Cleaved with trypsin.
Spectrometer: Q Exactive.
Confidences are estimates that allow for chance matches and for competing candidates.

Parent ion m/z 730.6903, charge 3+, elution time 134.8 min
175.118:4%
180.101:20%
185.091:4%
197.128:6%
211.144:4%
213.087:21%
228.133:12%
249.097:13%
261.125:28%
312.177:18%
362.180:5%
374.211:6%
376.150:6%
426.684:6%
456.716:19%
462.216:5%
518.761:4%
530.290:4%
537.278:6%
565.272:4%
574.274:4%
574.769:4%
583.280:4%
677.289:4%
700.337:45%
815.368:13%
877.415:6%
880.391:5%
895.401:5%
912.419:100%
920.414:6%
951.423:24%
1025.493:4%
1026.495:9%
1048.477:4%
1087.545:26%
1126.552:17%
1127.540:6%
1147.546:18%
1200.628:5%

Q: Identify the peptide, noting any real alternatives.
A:
1. VQTEHNGNALTLPDYFTNR | high, 99%

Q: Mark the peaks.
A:
175.118: y1
185.091: internal PD-CO
211.144: internal LP
213.087: internal PD
228.133: b2
376.150: internal PDY
456.716: y7 2+
537.278: y4
574.274: b11-H2O 2+
574.769: b11-NH3 2+
583.280: b11 2+
700.337: y5
815.368: y6
880.391: b8
895.401: y7-NH3
912.419: y7
951.423: b9
1025.493: y8
1126.552: y9
1147.546: b11-H2O